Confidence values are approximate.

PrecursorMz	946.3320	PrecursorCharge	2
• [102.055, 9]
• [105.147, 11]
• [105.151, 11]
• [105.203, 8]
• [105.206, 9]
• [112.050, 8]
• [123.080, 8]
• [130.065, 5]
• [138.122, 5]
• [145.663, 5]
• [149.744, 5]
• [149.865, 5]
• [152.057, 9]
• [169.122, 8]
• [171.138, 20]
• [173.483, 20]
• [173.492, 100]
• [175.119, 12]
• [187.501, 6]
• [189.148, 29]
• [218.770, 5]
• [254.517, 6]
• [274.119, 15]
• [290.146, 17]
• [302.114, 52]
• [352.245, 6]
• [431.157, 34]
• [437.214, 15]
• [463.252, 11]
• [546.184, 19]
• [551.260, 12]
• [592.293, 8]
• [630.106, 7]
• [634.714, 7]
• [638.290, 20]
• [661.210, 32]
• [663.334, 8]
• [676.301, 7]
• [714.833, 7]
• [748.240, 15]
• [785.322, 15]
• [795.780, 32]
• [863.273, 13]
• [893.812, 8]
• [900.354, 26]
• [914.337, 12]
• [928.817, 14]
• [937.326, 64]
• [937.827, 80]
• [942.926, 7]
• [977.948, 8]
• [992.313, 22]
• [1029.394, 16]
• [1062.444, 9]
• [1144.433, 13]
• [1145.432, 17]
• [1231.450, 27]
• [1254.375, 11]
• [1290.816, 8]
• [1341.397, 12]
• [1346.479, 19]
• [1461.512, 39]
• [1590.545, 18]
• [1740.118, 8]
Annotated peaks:
  175.12 y1 +R
  290.15 y2 +D
  437.21 y3 +F
  551.26 y4 +N
  638.29 y5 +S
  785.32 y6 +M[Oxidation]
  900.35 y7 +D
  1029.39 y8 +E
  1231.45 y10 +SD
  1346.48 y11 +D
  1461.51 y12 +D
  1590.55 y13 +E
  795.78 y13 2+
  302.11 b2 +DW
  431.16 b3 +E
  546.18 b4 +D
  661.21 b5 +D
  748.24 b6 +S
  863.27 b7 +D
  992.31 b8 +E
  1254.38 b10 +DM[Oxidation]
  1341.40 b11 +S
  274.12 a2
  914.34 precursor-CH4SO 2+
  937.33 precursor-H2O 2+
  937.83 precursor-NH3 2+
  102.06 E immonium
Proposed sequence: DWEDDSDEDM[Oxidation]SNFDR
Probability correct: 99%
Modifications: oxidation on M10; Elemental formula: C75H102N20O36S; Mass error: +0.4 ppm; Intensity explained: 60%; Cleavages seen: 13 of 14; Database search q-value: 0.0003; From protein: Prostaglandin E synthase 3 (PTGES3, Q15185); Residues: 108-122; Protein's organism: Homo sapiens

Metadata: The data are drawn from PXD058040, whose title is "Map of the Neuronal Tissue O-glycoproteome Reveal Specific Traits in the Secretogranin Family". The material is from Homo sapiens. Conditions of this sample: strain: SH-SY5Y; material: conditioned culture medium (secretome); genotype: wild type; medium: serum-free RPMI. Digest: trypsin. Instrument = Orbitrap Fusion; fragmentation = HCD.